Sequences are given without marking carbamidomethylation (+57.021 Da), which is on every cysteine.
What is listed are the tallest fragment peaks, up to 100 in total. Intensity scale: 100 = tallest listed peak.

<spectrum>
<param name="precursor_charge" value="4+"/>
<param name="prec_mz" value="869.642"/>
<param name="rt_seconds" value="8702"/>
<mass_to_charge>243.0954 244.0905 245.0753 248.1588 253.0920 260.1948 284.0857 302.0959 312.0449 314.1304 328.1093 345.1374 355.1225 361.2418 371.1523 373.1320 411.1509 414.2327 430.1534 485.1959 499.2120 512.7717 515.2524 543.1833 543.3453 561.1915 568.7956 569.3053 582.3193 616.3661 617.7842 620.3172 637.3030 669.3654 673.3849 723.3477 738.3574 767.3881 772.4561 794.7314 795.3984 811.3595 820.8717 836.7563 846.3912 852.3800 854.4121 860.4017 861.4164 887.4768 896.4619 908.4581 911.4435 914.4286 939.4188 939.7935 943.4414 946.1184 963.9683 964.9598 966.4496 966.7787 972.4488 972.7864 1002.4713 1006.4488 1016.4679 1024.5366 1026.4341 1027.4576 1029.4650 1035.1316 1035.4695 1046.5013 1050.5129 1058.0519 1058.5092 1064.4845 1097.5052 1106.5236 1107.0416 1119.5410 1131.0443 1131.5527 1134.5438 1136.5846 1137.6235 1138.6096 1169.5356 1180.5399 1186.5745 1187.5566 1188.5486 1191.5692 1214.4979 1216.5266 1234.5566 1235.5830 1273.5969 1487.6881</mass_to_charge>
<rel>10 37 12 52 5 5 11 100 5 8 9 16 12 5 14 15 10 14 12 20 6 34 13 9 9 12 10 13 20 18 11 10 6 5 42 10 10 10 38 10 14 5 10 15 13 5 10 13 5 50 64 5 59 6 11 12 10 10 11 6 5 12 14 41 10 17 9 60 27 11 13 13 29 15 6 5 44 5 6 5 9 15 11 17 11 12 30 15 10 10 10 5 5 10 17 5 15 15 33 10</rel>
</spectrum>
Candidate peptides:
1. GEDAGMSSEDDGLPRS(ph)PPEMSLLHDVGPGTTIK	fair
2. GEDAGMSS(ph)EDDGLPRSPPEMSLLHDVGPGTTIK	speculative
3. GEDAGMS(ph)SEDDGLPRSPPEMSLLHDVGPGTTIK	speculative
The fragments leave the site open.
Fragment ions (best match):
244.0905 → int DAG
260.1948 → y2
284.0857 → b3-H2O
302.0959 → b3
345.1374 → a4
355.1225 → b4-H2O
361.2418 → y3
373.1320 → b4
430.1534 → b5
512.7717 → y10^2
543.1833 → b6-H2O
561.1915 → b6
569.3053 → y11^2
616.3661 → y6
669.3654 → y13^2
673.3849 → y7
772.4561 → y8
794.7314 → y22^3
887.4768 → y9
896.4619 → y17^2
914.4286 → y25^3
943.4414 → y26^3
972.4488 → y27^3
972.7864 → y27^3 iso1
1024.5366 → y10
1035.1316 → y29^3
1035.4695 → y29^3 iso1
1106.5236 → y20^2
1137.6235 → y11

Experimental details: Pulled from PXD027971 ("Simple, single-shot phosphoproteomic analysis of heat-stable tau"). Species in the dataset: Macaca mulatta and Rattus norvegicus. Recorded for this sample: material: dorsolateral prefrontal cortex; time: 28.6 years of age; age group: aged; extract: heat-stable fraction, TiO2 phosphopeptide enrichment. The digest was prepared with trypsin. Which instrument? Q Exactive.